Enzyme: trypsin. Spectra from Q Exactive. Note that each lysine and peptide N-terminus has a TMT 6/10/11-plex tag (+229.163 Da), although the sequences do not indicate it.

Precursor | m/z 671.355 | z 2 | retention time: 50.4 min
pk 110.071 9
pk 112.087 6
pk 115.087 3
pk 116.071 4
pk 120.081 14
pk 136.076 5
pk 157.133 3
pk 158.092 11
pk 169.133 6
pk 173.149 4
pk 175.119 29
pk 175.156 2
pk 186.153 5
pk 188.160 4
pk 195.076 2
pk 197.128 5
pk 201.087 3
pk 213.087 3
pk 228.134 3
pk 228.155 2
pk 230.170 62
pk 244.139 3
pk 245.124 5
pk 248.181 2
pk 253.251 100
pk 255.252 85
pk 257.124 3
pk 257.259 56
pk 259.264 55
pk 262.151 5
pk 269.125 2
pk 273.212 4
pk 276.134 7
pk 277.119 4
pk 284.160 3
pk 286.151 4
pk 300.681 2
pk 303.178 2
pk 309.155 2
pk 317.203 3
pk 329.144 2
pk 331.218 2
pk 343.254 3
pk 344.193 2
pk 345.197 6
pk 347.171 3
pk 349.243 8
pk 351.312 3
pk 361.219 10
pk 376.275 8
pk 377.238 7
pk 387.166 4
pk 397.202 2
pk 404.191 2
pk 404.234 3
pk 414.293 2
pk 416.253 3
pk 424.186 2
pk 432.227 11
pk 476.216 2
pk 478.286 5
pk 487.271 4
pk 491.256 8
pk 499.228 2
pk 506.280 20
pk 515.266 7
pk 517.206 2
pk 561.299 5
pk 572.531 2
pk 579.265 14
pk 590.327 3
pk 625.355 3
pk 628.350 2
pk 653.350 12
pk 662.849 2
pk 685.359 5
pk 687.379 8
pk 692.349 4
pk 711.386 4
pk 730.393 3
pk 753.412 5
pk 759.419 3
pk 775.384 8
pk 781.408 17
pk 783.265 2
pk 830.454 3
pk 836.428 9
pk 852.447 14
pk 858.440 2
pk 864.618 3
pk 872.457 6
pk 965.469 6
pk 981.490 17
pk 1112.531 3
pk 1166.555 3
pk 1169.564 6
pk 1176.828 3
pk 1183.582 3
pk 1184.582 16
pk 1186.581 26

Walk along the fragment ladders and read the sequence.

The precursor at m/z 671.355, charge 2+, has a neutral mass of 1340.695 Da.

The y series is read from the C-terminus and starts from water plus a proton (19.018):
y1 175.119: +156.101 = R
y2 262.151: +87.032 = S
y3 361.219: +99.068 = V
y5 561.299: +200.080 = a gap that fits A + E, or C + P (order open)
y7 836.428: +275.129 = a gap that fits F + Q (order open)
y8 965.469: +129.041 = E
From the final y ion to the whole peptide (MH+): 376.23 = F with the terminal +229.16

b ions in order from the N-terminus, measured from a proton (1.007):
b1 377.238: +376.231 = F with the terminal +229.16
b2 506.280: +129.042 = E
b3 653.350: +147.070 = F
b4 781.408: +128.058 = Q
b5 852.447: +71.039 = A
b6 981.490: +129.043 = E
The whole peptide (MH+ - H2O) lies 342.20 above the last b ion, matching residues left unassigned

The matched sequence, FEFQAEVSR, has a theoretical mass of 1340.693 Da.

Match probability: 0.99
Peaks accounted for: 175.12 -> y1, 262.15 -> y2, 361.22 -> y3, 561.30 -> y5, 836.43 -> y7, 965.47 -> y8, 377.24 -> b1, 506.28 -> b2, 653.35 -> b3, 781.41 -> b4, 852.45 -> b5, 981.49 -> b6, 158.09 -> y1-NH3, 244.14 -> y2-H2O, 245.12 -> y2-NH3, 344.19 -> y3-NH3, 349.24 -> a1, 478.29 -> a2, 625.36 -> a3, 753.41 -> a4, 329.14 -> internal QAE, 347.17 -> internal FQA, 476.22 -> internal EFQA, 112.09 -> Imm-R-NH3, 120.08 -> Imm-F, 230.17 -> tag ion